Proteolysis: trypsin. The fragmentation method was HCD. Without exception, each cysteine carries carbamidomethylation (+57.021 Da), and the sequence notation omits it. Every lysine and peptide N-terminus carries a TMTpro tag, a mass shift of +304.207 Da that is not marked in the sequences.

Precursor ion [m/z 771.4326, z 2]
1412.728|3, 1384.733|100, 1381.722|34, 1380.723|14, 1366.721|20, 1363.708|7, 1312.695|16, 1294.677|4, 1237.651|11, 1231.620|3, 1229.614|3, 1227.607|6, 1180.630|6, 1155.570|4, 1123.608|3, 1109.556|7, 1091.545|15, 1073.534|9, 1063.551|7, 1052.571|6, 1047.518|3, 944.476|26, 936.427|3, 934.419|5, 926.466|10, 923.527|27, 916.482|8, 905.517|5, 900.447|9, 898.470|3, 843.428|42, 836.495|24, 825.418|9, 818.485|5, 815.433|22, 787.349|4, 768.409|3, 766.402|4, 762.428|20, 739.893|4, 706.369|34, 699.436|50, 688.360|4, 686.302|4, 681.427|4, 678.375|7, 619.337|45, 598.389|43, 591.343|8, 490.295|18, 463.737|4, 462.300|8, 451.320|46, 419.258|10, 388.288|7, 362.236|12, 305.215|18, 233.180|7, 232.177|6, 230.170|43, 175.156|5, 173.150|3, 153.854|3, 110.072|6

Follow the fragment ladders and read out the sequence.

The precursor has m/z 771.4326 and charge 2+, which gives a neutral mass of 1540.851 Da.

y ions: C-terminus first, starting mass water plus a proton (19.018):
y1 451.320: +432.302 = K(+304.21)
y2 598.389: +147.069 = F
y3 699.436: +101.047 = T
y4 836.495: +137.059 = H
y5 923.527: +87.032 = S
y6 1052.571: +129.044 = E
y7 1123.608: +71.037 = A
y8 1180.630: +57.022 = G
Subtracting the last y ion from MH+: 361.23 = G with the terminal +304.21

b ions, from the N-terminus, starting at a proton (1.007):
b1 362.236: +361.229 = G with the terminal +304.21
b2 419.258: +57.022 = G
b3 490.295: +71.037 = A
b4 619.337: +129.042 = E
b5 706.369: +87.032 = S
b6 843.428: +137.059 = H
b7 944.476: +101.048 = T
b8 1091.545: +147.069 = F
MH+ minus water minus the last b ion: 432.30 = K(+304.21)

So the match is GGAESHTFK, and its mass works out to 1540.849 Da.

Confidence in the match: 0.99
Fragment ions:
ion	m/z
imm H	110.07
intact tag	305.22
b1	362.24
b2	419.26
y1	451.32
a3	462.30
b7-H2O(2+)	463.74
b3	490.30
a4	591.34
y2	598.39
b4	619.34
a5	678.38
y3-H2O	681.43
b5-H2O	688.36
y3	699.44
b5	706.37
precursor-H2O(2+)	762.43
a6	815.43
y4-H2O	818.49
b6-H2O	825.42
y4	836.50
b6	843.43
y5-H2O	905.52
a7	916.48
y5	923.53
b7-H2O	926.47
b7	944.48
y6	1052.57
a8	1063.55
b8-H2O	1073.53
b8	1091.55
y7	1123.61
y8	1180.63